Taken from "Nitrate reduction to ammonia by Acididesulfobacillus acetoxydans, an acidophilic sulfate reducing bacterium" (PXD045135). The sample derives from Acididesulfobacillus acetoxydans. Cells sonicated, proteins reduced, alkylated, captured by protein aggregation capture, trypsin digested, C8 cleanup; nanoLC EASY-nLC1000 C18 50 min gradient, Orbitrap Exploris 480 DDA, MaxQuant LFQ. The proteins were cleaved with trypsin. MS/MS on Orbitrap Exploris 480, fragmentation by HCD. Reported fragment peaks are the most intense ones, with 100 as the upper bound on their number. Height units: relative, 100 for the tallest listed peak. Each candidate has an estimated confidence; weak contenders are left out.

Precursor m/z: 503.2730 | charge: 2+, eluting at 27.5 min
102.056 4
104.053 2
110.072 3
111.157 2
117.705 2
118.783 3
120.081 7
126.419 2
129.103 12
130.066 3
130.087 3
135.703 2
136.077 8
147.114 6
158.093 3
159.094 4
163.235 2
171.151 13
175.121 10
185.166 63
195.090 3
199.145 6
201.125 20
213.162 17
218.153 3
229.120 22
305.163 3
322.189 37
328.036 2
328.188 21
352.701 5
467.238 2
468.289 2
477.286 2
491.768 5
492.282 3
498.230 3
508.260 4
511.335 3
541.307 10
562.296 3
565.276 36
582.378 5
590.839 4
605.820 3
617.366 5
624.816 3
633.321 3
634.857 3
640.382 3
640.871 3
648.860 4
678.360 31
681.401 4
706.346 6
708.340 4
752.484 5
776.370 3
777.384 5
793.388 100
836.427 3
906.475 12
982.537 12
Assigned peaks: imm. F = 120.081 | y1-NH3 = 158.093 | y1 = 175.121 | a2 = 185.166 | b2 = 213.162 | y2-NH3 = 305.163 | y2 = 322.189 | b3 = 328.188 | y4 = 508.260 | y5 = 565.276 | y6 = 678.360 | y7-NH3 = 776.370 | y7 = 793.388 | y8 = 906.475
Best match: VIDLGADFR
Confidence: 99%
PTMs: none
Theoretical neutral mass: 1004.5291 Da
Intensity explained: 59%
Backbone bonds with an ion: 7 of 8
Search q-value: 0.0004
Observed mass: 1004.531 Da
Order taken from the database: A6-D7
Probable second peptide in the scan: VEVVVDDGIAHVKK, 3+, precursor 503.29. Ions: y1 = 147.114 | b2 = 229.120 | y4 = 511.335 | y5 = 582.378 | y7 = 752.484 | y9 = 982.537